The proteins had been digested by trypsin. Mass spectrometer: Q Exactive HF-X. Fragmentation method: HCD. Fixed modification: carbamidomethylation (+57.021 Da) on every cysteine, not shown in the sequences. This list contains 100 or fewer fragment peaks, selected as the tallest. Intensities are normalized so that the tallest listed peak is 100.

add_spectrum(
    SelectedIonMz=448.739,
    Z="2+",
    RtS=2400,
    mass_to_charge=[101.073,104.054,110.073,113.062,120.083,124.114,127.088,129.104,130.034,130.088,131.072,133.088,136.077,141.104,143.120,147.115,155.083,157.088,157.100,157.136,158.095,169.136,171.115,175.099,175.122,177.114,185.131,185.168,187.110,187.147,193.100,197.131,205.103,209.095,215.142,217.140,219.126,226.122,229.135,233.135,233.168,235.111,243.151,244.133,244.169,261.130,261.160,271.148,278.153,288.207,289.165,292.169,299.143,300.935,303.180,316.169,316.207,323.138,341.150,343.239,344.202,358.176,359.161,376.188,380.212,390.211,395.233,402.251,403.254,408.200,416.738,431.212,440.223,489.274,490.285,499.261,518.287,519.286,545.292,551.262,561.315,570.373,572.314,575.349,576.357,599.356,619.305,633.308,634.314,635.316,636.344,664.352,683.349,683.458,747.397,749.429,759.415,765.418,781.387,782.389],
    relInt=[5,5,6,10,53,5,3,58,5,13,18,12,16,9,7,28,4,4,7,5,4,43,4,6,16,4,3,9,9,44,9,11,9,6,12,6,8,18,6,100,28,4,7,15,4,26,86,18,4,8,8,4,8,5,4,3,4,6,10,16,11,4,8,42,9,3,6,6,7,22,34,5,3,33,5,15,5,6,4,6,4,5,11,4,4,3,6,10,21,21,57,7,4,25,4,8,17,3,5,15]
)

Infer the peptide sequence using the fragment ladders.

The precursor at m/z 448.739, charge 2+, has a neutral mass of 895.463 Da.

y ions: C-terminus first, starting mass water plus a proton (19.018):
y1 147.115: +128.097 = K
y2 261.160: +114.045 = N
y3 376.188: +115.028 = D
y4 489.274: +113.086 = L/I
y5 636.344: +147.070 = F
y6 749.429: +113.085 = L/I
Interval from the last y ion to the full peptide (MH+): 147.04 = M(+15.99)

b ions read from the N-terminal end; the starting point is a proton (1.007):
b2 261.130: +260.123 = a mass that would fit L/I + M(+15.99), or P + Y
b3 408.200: +147.070 = F

The sequence assigned to this spectrum is M(ox)LFIDNK, and its computed mass is 895.447 Da. Caveat: nothing in these steps tells L from I.

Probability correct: 99%
Peak annotations:
- imm. M, 104.054
- imm. F, 120.083
- y1-H2O, 129.104
- y1-NH3, 130.088
- y1, 147.115
- b2-CH4SO, 197.131
- a2, 233.135
- y2-H2O, 243.151
- y2-NH3, 244.133
- b2, 261.130
- y2, 261.160
- b3-CH4SO, 344.202
- y3-H2O, 358.176
- y3-NH3, 359.161
- y3, 376.188
- b3, 408.200
- precursor-CH4SO^2, 416.738
- precursor-NH3^2, 440.223
- y4, 489.274
- b5-CH4SO, 572.314
- y5, 636.344
- y6, 749.429